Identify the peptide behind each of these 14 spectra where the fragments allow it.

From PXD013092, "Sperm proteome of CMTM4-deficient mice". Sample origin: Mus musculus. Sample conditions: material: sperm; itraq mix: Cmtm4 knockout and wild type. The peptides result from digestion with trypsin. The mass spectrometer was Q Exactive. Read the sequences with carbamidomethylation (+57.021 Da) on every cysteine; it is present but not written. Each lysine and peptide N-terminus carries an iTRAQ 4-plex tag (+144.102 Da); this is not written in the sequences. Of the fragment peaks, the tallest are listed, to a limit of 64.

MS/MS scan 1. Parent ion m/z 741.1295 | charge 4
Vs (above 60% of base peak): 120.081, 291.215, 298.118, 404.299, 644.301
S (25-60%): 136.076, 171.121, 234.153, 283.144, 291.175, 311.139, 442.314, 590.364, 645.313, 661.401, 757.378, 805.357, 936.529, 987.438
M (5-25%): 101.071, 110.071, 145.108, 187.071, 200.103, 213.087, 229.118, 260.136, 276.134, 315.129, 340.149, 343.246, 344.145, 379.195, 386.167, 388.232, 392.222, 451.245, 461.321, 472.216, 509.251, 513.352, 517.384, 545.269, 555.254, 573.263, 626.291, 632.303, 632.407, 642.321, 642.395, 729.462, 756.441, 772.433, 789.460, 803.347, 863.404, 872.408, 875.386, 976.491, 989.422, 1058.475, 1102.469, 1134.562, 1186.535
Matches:
1. DPDTAIDDAQVELDAQALFQAGELK	0.99
Matched intensity: 55%; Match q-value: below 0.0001; Organism: Mus musculus; Neutral mass: 2960.489 Da; Stretches of unproven order: P2-D3, V11-L18, G22-E23
Peak annotations: imm. Q (101.071); imm. F (120.081); cleaved tag (145.108); internal-DA (187.071); internal-AQ (200.103); internal-PD (213.087); internal-ID (229.118); b1 (260.136); internal-FQ (276.134); y1 (291.215); internal-DAQ (315.129); internal-IDD (344.145); internal-DAQA (386.167); y2 (404.299); b3 (472.216); a4 (545.269); b4-H2O (555.254); b4 (573.263); y4 (590.364); b5-H2O (626.291); b5 (644.301); y5 (661.401); b6 (757.378); y6-NH3 (772.433); y6 (789.460); b7 (872.408); y7 (936.529); b8 (987.438); b9 (1058.475); b10 (1186.535)

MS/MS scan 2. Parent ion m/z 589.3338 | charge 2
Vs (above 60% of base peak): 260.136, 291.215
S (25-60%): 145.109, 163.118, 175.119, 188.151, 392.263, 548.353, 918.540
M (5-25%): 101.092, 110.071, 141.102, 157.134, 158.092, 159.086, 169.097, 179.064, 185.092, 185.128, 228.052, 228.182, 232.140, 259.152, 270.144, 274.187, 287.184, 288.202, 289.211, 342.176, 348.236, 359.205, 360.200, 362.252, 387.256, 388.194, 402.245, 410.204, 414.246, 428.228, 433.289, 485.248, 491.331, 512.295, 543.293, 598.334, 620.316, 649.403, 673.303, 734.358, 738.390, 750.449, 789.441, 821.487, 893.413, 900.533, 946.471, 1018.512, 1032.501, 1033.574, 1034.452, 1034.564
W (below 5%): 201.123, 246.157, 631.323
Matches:
1. DPATTGVTK	0.99
Matched intensity: 50%; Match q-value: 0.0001; Organism: Mus musculus; Neutral mass: 1176.653 Da; Stretches of unproven order: none
Peak annotations: internal-PA-CO (141.102); cleaved tag (145.109); internal-PA (169.097); internal-VT (201.123); a1 (232.140); b1 (260.136); internal-PAT (270.144); y1-NH3 (274.187); y1 (291.215); y2 (392.263); y7-H2O++ (402.245); b3 (428.228); y3 (491.331); y4 (548.353); y5 (649.403); y6 (750.449); y7 (821.487); y8-H2O (900.533); y8 (918.540)

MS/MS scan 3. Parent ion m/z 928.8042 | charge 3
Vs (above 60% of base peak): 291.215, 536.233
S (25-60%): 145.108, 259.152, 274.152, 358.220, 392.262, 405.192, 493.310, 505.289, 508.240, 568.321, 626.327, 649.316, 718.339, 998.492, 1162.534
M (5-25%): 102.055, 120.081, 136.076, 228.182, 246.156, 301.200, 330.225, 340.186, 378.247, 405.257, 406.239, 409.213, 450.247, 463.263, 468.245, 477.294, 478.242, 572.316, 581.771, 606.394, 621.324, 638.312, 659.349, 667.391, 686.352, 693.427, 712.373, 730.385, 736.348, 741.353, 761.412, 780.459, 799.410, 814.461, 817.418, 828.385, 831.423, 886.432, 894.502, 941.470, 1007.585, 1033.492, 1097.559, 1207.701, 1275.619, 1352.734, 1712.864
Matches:
1. LAENSASSEELLVAEVGISDYGDK	0.99
Matched intensity: 37%; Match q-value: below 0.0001; Organism: Mus musculus; Neutral mass: 2783.391 Da; Stretches of unproven order: L1-N4, S8-E9, L12-E15
Peak annotations: imm. E (102.055); imm. Y (136.076); cleaved tag (145.108); y1 (291.215); y2 (406.239); y3 (463.263); b4 (572.316); y4 (626.327); b5 (659.349); b6-H2O (712.373); b6 (730.385); y5 (741.353); b7-H2O (799.410); b7 (817.418); y6 (828.385); b8-H2O (886.432); y7 (941.470); y8 (998.492); b9 (1033.492); y9 (1097.559); b10 (1162.534); b11 (1275.619)

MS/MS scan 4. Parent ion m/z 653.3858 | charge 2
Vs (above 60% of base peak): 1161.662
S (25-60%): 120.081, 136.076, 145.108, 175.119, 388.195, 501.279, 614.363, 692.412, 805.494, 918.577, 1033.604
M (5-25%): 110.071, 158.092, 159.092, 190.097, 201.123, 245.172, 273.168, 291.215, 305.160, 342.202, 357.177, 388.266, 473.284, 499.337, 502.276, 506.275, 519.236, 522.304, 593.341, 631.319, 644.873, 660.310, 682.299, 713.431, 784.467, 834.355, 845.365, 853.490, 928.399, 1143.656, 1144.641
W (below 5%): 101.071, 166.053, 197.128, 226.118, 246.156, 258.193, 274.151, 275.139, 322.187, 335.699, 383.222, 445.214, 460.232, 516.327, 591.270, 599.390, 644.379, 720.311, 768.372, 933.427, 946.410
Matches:
1. QDLLVASLFR	0.99
Matched intensity: 59%; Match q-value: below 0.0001; Organism: Mus musculus; Neutral mass: 1304.757 Da; Stretches of unproven order: S7-L8
Peak annotations: imm. Q (101.071); imm. F (120.081); cleaved tag (145.108); y1-NH3 (158.092); y1 (175.119); internal-SL (201.123); a1 (245.172); b1 (273.168); y2-NH3 (305.160); y2 (322.187); internal-DLL (342.202); b2 (388.195); a3 (473.284); b3 (501.279); y4 (522.304); y5 (593.341); b4 (614.363); p-H2O++ (644.379); p-NH3++ (644.873); y6 (692.412); b5 (713.431); b6 (784.467); y7 (805.494); b7-H2O (853.490); y8 (918.577); y9 (1033.604)

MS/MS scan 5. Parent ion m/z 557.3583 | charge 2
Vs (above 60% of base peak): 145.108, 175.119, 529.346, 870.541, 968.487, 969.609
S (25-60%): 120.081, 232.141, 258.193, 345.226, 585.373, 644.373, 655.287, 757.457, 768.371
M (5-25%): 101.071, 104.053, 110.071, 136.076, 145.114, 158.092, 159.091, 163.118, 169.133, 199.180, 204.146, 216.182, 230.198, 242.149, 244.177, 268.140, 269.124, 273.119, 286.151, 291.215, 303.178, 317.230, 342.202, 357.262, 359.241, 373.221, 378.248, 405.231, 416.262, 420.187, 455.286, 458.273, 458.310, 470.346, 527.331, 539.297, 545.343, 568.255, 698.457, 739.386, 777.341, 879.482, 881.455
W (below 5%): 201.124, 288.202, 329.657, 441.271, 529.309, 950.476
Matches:
1. VLIDLIQR	0.80
2. VLLDILQR	0.15
Mass alone cannot separate the I and L versions.
Neutral mass: 1112.702 Da
Peak annotations (top candidate): imm. Q (101.071); cleaved tag (145.108); y1-NH3 (158.092); y1 (175.119); a1 (216.182); b1 (244.177); y2-NH3 (286.151); y2 (303.178); internal-LID (342.202); b2 (357.262); y3 (416.262); internal-LIDL (455.286); b3 (470.346); y4 (529.346); b4 (585.373); y5 (644.373); b5 (698.457); y6 (757.457); y7 (870.541)

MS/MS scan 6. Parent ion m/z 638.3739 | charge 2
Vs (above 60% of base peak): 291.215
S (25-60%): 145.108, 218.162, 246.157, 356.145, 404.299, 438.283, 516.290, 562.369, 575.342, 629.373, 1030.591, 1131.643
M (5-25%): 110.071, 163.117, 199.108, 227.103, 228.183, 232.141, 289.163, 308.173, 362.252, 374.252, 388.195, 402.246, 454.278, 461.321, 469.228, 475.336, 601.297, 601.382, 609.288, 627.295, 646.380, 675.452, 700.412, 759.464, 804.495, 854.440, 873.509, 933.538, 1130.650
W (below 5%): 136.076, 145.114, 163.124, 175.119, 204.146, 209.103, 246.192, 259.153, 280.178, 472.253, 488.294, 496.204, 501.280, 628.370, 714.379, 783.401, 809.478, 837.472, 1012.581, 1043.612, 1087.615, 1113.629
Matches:
1. TPEELSAIK	0.99
Matched intensity: 53%; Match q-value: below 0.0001; Organism: Mus musculus; Neutral mass: 1274.733 Da; Stretches of unproven order: none
Peak annotations: cleaved tag (145.108); internal-PE-CO (199.108); a1 (218.162); internal-PE (227.103); b1 (246.157); y1 (291.215); internal-PEE (356.145); y2 (404.299); internal-PEEL (469.228); b3 (472.253); y3 (475.336); y4 (562.369); b4 (601.297); internal-PEELSA (627.295); p-H2O++ (629.373); y5 (675.452); b5 (714.379); b6-H2O (783.401); y6 (804.495); b7-H2O (854.440); y7 (933.538); y8-H2O (1012.581); y8 (1030.591)

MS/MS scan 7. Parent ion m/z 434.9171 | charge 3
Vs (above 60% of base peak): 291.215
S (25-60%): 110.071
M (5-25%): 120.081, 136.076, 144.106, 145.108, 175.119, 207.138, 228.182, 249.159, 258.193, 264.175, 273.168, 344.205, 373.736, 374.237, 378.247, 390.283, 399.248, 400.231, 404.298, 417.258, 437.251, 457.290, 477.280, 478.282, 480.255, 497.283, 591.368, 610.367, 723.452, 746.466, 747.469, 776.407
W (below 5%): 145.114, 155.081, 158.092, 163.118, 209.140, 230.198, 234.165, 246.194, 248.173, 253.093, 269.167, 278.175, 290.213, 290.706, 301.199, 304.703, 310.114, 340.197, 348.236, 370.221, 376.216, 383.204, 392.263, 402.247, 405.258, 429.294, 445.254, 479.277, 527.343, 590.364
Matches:
1. QALFGDHVK	0.99
Matched intensity: 43%; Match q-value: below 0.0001; Organism: Mus musculus; Neutral mass: 1301.729 Da; Stretches of unproven order: F4-D6
Peak annotations: imm. H (110.071); imm. F (120.081); cleaved tag (145.108); y3++ (264.175); b1 (273.168); y1 (291.215); internal-GDH (310.114); b2 (344.205); y2 (390.283); a3 (429.294); b3 (457.290); y3 (527.343); b6 (776.407)

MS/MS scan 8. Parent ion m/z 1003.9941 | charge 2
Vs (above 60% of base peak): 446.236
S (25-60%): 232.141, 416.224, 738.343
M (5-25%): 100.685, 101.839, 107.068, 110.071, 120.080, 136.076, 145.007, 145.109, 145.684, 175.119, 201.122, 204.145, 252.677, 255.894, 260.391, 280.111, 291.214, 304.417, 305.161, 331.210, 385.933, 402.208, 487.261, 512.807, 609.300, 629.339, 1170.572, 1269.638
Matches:
1. SVDYEVFGTVQGVCFR	0.90
Matched intensity: 59%; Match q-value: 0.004; Organism: Mus musculus; Neutral mass: 2005.974 Da; Stretches of unproven order: F7-F15
Peak annotations: imm. F (120.080); imm. Y (136.076); cleaved tag (145.109); y1 (175.119); internal-TV (201.122); a1 (204.145); b1 (232.141); y2-NH3 (305.161); b2 (331.210); b3 (446.236); b4 (609.300); b5 (738.343); y10 (1170.572); y11 (1269.638)

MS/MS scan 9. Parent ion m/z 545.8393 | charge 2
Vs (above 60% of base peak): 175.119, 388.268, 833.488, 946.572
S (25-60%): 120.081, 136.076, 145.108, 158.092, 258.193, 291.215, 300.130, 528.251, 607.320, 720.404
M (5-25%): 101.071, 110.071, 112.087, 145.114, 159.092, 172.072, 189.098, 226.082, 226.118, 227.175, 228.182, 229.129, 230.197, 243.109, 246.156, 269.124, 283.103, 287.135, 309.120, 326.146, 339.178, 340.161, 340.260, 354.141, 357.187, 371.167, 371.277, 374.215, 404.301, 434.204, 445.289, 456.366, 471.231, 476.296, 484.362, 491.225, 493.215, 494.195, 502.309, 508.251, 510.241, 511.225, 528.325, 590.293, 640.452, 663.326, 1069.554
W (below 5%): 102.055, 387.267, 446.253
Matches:
1. LILVGFER	0.99
Matched intensity: 44%; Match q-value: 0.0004; Organism: Mus musculus; Neutral mass: 1089.664 Da; Stretches of unproven order: F6-E7
Peak annotations: imm. E (102.055); imm. R-NH3 (112.087); imm. F (120.081); cleaved tag (145.108); y1-NH3 (158.092); y1 (175.119); a1 (230.197); b1 (258.193); y2-NH3 (287.135); b2 (371.277); y3-NH3 (434.204); a3 (456.366); b3 (484.362); y4-NH3 (491.225); y4 (508.251); y5-NH3 (590.293); y5 (607.320); b5 (640.452); y6 (720.404); y7 (833.488)

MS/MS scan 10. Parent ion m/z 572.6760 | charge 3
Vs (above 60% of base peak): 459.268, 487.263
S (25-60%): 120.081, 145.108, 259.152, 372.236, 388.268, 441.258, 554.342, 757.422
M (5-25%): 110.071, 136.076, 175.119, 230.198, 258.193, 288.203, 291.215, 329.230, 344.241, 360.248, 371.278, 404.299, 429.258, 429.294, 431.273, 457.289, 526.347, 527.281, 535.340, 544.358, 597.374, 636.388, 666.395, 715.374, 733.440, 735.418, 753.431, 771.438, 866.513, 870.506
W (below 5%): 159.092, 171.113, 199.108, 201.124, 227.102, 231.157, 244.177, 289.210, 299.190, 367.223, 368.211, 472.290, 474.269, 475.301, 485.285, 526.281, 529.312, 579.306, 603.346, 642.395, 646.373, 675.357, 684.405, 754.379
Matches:
1. VIDGLDLLPTMLK	0.90
Matched intensity: 18%; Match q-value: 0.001; Organism: Mus musculus; Neutral mass: 1715.006 Da; Stretches of unproven order: I2-D3
Peak annotations: cleaved tag (145.108); b1 (244.177); y1 (291.215); y5++ (367.223); y2 (404.299); b3 (472.290); b4 (529.312); y3 (535.340); y4 (636.388); b5 (642.395); y5 (733.440); b6 (757.422); b7 (870.506)

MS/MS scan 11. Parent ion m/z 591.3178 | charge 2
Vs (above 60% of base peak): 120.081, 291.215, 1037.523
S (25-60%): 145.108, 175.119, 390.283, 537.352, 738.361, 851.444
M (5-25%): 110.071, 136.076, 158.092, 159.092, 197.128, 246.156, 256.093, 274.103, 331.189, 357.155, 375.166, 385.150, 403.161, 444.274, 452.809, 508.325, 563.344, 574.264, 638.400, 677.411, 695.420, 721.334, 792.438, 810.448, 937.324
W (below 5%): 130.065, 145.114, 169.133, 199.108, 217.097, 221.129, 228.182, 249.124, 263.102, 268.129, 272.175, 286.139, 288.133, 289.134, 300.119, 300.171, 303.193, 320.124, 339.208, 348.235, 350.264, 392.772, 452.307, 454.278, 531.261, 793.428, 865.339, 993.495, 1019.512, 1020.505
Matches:
1. WLFPTSMR	0.90
Matched intensity: 41%; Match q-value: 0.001; Organism: Mus musculus; Neutral mass: 1180.621 Da; Stretches of unproven order: F3-M7
Peak annotations: imm. F (120.081); cleaved tag (145.108); y1-NH3 (158.092); imm. W (159.092); y1 (175.119); internal-PTS-H2O (268.129); internal-PTS (286.139); y2-NH3 (289.134); a1 (303.193); b1 (331.189); b2 (444.274); a3 (563.344); y5-NH3 (574.264); y6-NH3 (721.334); y6 (738.361); y7 (851.444)

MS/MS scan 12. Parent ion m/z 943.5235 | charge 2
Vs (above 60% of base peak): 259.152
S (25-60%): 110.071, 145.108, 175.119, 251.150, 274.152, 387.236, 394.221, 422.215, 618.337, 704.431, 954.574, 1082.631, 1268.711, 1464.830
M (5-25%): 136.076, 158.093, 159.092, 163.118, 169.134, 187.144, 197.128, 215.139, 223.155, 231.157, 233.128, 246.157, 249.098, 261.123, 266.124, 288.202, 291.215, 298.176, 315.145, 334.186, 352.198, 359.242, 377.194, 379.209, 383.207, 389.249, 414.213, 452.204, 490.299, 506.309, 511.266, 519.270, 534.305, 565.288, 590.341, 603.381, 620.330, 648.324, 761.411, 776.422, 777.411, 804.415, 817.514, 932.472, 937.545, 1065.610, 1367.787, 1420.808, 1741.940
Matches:
1. NYPVWQHITLTTLR	0.99
Matched intensity: 83%; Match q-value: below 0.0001; Organism: Mus musculus; Neutral mass: 1885.032 Da; Stretches of unproven order: none
Peak annotations: imm. H (110.071); imm. Y (136.076); cleaved tag (145.108); y1-NH3 (158.093); imm. W (159.092); internal-PV-CO (169.134); y1 (175.119); internal-IT-CO (187.144); internal-PV (197.128); internal-IT (215.139); internal-HI-CO (223.155); a1 (231.157); internal-YP-CO (233.128); internal-HI (251.150); b1 (259.152); internal-YP (261.123); internal-QH (266.124); y2 (288.202); internal-WQ (315.145); internal-HIT-H2O (334.186); internal-HIT (352.198); internal-QHI (379.209); internal-PVW (383.207); y3 (389.249); a2 (394.221); internal-VWQ (414.213); b2 (422.215); internal-WQH (452.204); y4 (490.299); internal-PVWQ (511.266); b3 (519.270); internal-WQHI (565.288); a4 (590.341); y5 (603.381); b4 (618.337); internal-PVWQH (648.324); y6 (704.431); internal-PVWQHI (761.411); a5 (776.422); b5 (804.415); y7 (817.514); b6 (932.472); y8-NH3 (937.545); y8 (954.574); y9-NH3 (1065.610); y9 (1082.631); y10 (1268.711); y11 (1367.787); y12 (1464.830)

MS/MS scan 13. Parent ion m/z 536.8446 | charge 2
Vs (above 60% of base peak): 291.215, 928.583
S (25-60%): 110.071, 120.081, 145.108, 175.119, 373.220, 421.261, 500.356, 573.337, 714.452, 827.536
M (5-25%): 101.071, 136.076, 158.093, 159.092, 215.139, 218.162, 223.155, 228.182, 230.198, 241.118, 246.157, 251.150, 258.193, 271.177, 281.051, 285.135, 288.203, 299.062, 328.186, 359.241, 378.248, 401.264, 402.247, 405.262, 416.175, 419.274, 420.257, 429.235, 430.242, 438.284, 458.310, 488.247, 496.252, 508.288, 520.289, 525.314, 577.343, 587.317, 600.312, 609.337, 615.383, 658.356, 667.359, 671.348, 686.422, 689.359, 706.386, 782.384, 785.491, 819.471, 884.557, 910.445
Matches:
1. TIVDLVLR	0.99
Matched intensity: 37%; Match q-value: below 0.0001; Organism: Mus musculus; Neutral mass: 1071.675 Da; Stretches of unproven order: none
Peak annotations: cleaved tag (145.108); y1-NH3 (158.093); y1 (175.119); a1 (218.162); b1 (246.157); y2-NH3 (271.177); y2 (288.203); internal-IVD (328.186); b2 (359.241); y7-H2O++ (405.262); b3 (458.310); y4 (500.356); b4 (573.337); y5 (615.383); b5 (686.422); y6 (714.452); b6 (785.491); y7 (827.536)

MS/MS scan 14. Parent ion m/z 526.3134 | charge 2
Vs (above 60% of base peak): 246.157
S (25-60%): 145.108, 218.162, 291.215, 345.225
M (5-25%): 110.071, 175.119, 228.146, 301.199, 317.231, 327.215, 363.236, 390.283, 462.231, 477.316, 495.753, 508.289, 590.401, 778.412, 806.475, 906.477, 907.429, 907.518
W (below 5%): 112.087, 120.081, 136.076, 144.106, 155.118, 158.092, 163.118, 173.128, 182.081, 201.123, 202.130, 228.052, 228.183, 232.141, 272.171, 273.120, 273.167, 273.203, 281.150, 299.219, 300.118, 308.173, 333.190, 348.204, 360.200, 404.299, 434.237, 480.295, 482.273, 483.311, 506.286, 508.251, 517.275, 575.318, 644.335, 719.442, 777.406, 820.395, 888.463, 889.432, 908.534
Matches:
1. TSELSVK	0.99
Matched intensity: 51%; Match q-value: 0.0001; Organism: Mus musculus; Neutral mass: 1050.612 Da; Stretches of unproven order: none
Peak annotations: cleaved tag (145.108); internal-LS-CO (173.128); internal-LS (201.123); a1 (218.162); b1 (246.157); y1-H2O (273.203); y1 (291.215); b2 (333.190); y2 (390.283); a3 (434.237); b3 (462.231); y3 (477.316); b4 (575.318); y4 (590.401); b5-H2O (644.335); y5 (719.442); y6 (806.475)